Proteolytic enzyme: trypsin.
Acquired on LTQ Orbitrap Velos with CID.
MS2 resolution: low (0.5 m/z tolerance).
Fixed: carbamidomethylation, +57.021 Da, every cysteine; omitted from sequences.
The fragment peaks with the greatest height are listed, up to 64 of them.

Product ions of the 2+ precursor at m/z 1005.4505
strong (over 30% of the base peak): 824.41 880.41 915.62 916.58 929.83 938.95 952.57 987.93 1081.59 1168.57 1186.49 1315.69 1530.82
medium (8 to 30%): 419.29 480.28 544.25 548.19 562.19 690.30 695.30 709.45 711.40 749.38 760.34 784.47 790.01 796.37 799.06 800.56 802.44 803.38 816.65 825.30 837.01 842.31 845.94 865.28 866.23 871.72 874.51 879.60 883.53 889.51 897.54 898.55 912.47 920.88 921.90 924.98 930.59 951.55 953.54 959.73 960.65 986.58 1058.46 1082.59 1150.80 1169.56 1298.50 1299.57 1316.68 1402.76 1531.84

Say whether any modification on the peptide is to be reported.
Nope.

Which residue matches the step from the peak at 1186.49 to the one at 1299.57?
That is a gap of 113.08, so it matches leucine or isoleucine (L/I) (residue mass 113.08).

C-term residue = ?
Aspartate (D).

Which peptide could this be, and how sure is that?
- YVREYLQESFSQCSVD - very high, 99%

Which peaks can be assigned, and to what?
| m/z | ion |
|---|---|
| 419.29 | b3 |
| 480.28 | y4 |
| 548.19 | b4 |
| 695.30 | y6 |
| 711.40 | b5 |
| 824.41 | b6 |
| 825.30 | b6 isotope |
| 842.31 | y7 |
| 845.94 | b13^2 |
| 874.51 | y14^2 |
| 938.95 | b15^2 |
| 952.57 | b7 |
| 953.54 | b7 isotope |
| 1058.46 | y9 |
| 1081.59 | b8 |
| 1082.59 | b8 isotope |
| 1168.57 | b9 |
| 1169.56 | b9 isotope |
| 1186.49 | y10 |
| 1299.57 | y11 |
| 1315.69 | b10 |
| 1316.68 | b10 isotope |
| 1402.76 | b11 |
| 1530.82 | b12 |
| 1531.84 | b12 isotope |

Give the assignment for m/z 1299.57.
m/z 1299.57 corresponds to y11, i.e. the last 11 residues (LQESFSQCSVD), charge 1+.

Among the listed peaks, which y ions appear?
y4, y6, y7, y9, y10, y11 and y14.

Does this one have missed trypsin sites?
1 (after R3).